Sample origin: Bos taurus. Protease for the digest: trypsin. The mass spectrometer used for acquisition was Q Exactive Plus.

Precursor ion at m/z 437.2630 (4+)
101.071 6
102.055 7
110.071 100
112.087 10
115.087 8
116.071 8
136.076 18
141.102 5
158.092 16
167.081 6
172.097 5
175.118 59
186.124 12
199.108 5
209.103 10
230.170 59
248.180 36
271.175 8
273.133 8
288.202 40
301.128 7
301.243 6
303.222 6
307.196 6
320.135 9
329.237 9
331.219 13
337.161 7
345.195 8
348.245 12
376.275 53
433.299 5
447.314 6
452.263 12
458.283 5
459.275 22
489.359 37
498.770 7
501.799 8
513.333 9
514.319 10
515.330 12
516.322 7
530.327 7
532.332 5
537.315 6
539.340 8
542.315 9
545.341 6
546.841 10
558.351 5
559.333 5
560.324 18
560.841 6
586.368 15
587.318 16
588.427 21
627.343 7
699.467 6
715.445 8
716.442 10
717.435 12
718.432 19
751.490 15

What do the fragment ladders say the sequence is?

From precursor m/z 437.2630 and charge 4+, the neutral mass comes to 1745.023 Da.

Beginning at water plus a proton (19.018), read the y ions from the C-terminus:
y1 376.275: +357.257 = K(+229.16)
y2 489.359: +113.084 = L/I
y3 588.427: +99.068 = V
y4 751.490: +163.063 = Y
Beyond the last y ion, up to the whole peptide (MH+): 994.54 = a stretch of undetermined residues

Starting from a proton (1.007), the b series reads from the N-terminus:
b1 331.219: +330.212 = T with the terminal +229.16
b2 459.275: +128.056 = Q
b3 560.324: +101.049 = T

b 560.324 plus y 751.490 differs from the neutral mass plus two protons by 435.22 = a stretch of undetermined residues

Sequence with mass gaps: (+229.16)-TQT<435.22>YVLK(+229.16). Each L may be isoleucine.

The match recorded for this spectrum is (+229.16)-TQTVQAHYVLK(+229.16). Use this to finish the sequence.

435.22 Da is VQAH, whose residues add up to 435.223.
Whole peptide: calculated 1745.024 Da, measured 1745.023.

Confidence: very strong, 99%
Ions assigned: 101.071: immonium Q; 110.071: immonium H; 136.076: immonium Y; 230.170: cleaved tag; 303.222: a1; 331.219: b1; 337.161: int. QAH; 376.275: y1; 459.275: b2; 489.359: y2; 532.332: a3; 542.315: b3-18; 560.324: b3; 588.427: y3; 751.490: y4